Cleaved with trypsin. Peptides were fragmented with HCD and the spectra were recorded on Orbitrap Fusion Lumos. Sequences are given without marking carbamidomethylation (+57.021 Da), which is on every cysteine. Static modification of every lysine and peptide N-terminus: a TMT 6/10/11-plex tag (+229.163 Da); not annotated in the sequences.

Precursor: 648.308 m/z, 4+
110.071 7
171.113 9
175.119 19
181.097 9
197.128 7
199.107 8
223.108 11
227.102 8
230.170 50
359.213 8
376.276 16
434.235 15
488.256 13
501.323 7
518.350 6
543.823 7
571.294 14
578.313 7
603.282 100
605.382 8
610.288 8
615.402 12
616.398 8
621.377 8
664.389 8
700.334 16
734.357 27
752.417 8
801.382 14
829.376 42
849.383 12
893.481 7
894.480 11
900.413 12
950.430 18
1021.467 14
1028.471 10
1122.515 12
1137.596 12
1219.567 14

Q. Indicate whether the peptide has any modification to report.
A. None to report.

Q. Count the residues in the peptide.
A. Residues: 21.

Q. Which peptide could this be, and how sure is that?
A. EEDPEAQLTEPTATDYHTASR, 0.99

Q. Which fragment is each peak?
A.
110.071 immonium H
171.113 int(PT-CO)
175.119 y1
181.097 int(PT-H2O)
199.107 int(PT)
227.102 int(PE)
230.170 intact tag
359.213 b1
434.235 y4
488.256 b2
571.294 y5
603.282 b3
610.288 y11++
700.334 b4
734.357 y6
801.382 a5
829.376 b5
849.383 y7
900.413 b6
950.430 y8
1021.467 y9
1028.471 b7
1122.515 y10
1219.567 y11

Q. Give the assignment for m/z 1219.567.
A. The identity of the m/z 1219.567 peak is y11: the last 11 residues (PTATDYHTASR), charge 1+.